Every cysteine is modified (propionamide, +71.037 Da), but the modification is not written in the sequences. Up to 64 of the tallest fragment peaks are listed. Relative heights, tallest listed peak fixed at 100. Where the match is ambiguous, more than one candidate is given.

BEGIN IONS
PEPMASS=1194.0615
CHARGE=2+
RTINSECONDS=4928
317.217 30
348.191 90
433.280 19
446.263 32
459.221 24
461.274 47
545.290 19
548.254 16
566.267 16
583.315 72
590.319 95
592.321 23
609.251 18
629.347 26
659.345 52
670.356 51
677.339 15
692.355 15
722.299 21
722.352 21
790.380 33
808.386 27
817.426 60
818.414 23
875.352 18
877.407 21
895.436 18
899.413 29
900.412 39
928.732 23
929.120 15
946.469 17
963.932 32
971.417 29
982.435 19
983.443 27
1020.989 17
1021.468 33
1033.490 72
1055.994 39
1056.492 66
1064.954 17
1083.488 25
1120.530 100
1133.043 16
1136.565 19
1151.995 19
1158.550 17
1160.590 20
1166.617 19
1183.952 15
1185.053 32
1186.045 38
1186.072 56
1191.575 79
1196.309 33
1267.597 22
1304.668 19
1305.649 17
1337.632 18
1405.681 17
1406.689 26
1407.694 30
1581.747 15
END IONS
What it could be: {"YLALESMCTLASSEFSHEAVK": "99%"}
Chemical formula: C104H163N25O35S2; Error: -4.2 ppm; Share of listed intensity explained: 61%; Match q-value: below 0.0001; Neutral mass: 2386.108 Da
Identified fragments: 317.217 y3; 446.263 y4; 583.315 y5; 670.356 y6; 817.426 y7; 946.469 y8; 1033.490 y9; 1120.530 y10; 1191.575 y11; 1304.668 y12; 1405.681 y13; 790.380 y14++; 899.413 y16++; 963.932 y17++; 1055.994 y19++; 348.191 b3; 461.274 b4; 590.319 b5; 677.339 b6; 808.386 b7; 982.435 b8; 1083.488 b9; 1267.597 b11; 659.345 b6-H2O; 433.280 a4; 1185.053 precursor-H2O++; 1056.492 y19++ iso1; 1406.689 y13 iso1; 1407.694 y13 iso2

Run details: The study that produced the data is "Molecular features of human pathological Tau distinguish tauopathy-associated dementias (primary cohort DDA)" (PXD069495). Biological source: Homo sapiens. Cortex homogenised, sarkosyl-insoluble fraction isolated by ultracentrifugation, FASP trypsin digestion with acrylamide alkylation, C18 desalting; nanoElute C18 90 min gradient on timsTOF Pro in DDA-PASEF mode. The sample: material: cerebral cortex; clinical group: chronic traumatic encephalopathy; extract: sarkosyl-insoluble fraction. Proteolysis: trypsin. Acquired on timsTOF Pro.